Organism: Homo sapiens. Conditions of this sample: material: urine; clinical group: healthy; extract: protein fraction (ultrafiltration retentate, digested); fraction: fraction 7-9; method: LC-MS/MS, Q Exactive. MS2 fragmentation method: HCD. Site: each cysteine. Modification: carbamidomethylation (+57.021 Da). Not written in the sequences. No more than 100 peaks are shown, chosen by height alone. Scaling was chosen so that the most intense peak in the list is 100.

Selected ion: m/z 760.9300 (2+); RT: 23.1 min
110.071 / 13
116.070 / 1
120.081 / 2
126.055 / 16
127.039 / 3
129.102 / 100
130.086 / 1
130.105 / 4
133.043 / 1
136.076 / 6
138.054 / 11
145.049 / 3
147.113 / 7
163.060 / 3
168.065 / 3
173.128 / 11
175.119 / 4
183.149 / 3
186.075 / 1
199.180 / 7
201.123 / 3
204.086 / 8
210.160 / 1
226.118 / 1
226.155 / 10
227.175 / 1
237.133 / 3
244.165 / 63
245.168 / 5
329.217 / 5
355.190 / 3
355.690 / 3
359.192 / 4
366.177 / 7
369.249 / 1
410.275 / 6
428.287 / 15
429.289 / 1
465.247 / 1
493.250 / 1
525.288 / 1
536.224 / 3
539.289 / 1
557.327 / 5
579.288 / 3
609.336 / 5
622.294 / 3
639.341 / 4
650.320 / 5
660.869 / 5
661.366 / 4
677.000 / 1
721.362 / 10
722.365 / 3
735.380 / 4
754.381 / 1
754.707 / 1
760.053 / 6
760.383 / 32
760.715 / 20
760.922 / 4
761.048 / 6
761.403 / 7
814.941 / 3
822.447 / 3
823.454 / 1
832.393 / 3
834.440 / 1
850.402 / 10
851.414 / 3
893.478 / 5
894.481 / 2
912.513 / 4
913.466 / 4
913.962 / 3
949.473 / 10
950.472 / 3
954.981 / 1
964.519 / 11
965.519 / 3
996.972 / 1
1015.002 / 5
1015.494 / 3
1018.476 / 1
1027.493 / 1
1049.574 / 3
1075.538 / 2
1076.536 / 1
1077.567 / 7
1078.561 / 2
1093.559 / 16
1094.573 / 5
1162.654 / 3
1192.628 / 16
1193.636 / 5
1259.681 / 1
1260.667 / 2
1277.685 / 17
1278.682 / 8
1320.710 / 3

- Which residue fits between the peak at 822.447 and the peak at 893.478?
  Gap: 71.031 | Match: alanine (A) | Residue mass: 71.037

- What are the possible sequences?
  SLKVEAANVHIDPK (good)

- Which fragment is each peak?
  147.11 y1+; 244.17 y2+; 359.19 y3+; 609.34 y5+; 822.45 y7+; 893.48 y8+; 964.52 y9+; 1093.56 y10+; 1192.63 y11+; 1320.71 y12+; 660.87 y12++; 201.12 b2+; 329.22 b3+; 428.29 b4+; 557.33 b5+; 912.51 b9+; 1049.57 b10+; 525.29 b10++; 1162.65 b11+; 1277.69 b12+; 639.34 b12++; 129.10 y1-H2O+; 130.09 y1-NH3+; 226.16 y2-H2O+; 1075.54 y10-H2O+; 410.28 b4-H2O+; 1259.68 b12-H2O+; 1260.67 b12-NH3+; 173.13 a2+; 760.92 prec++; 237.13 int. VH; 366.18 int. HID; 465.25 int. VHID; 110.07 immonium H; 130.11 y1-H2O+ isotope; 245.17 y2+ isotope; 429.29 b4+ isotope; 661.37 y12++ isotope; 823.45 y7+ isotope; 894.48 y8+ isotope; 965.52 y9+ isotope; 1076.54 y10-H2O+ isotope; 1193.64 y11+ isotope; 1278.68 b12+ isotope

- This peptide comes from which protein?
  Cadherin-11 (CDH11, P55287), residues 344 to 357.